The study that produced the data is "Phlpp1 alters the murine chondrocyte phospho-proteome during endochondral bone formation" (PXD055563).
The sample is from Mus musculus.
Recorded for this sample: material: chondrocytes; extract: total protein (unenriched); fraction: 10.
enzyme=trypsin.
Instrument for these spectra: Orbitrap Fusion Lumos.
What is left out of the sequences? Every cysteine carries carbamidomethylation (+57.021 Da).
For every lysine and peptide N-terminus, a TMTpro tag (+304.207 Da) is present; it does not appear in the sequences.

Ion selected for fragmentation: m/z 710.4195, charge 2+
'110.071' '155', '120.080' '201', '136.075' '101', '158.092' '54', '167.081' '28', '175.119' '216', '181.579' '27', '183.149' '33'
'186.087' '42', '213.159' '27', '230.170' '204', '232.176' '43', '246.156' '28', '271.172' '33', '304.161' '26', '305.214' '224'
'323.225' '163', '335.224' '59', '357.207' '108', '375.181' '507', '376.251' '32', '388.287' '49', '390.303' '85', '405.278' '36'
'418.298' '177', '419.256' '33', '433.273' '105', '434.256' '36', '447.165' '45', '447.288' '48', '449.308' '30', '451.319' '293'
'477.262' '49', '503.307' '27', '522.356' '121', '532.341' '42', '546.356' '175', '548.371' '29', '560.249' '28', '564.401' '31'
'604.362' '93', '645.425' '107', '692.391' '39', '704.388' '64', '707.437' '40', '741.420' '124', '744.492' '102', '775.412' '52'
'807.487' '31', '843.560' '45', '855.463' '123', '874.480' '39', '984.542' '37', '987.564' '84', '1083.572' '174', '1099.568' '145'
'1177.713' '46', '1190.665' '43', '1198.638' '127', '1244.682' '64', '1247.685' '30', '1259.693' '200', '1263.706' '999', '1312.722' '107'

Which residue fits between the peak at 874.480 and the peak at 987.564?
The gap amounts to 113.084; the matching residue is leucine or isoleucine (L/I) at residue mass 113.084.

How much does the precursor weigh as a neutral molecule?
The calculation (m/z − 1.00728) × 2 returns 1418.824 Da.

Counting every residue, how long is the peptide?
Length: 9 residues.

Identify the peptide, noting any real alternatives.
QLVVVLCER
Conf.: very strong
Close rivals: none found

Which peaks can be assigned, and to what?
175.119	y1
304.161	y2
775.412	y6
874.480	y7
987.564	y8
433.273	b1
546.356	b2
645.425	b3
744.492	b4
843.560	b5
158.092	y1-NH3
447.165	y3-NH3
560.249	y4-NH3
405.278	a1
305.214	intact tag

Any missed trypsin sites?
Count: 0.

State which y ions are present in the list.
y1, y2, y6, y7 and y8.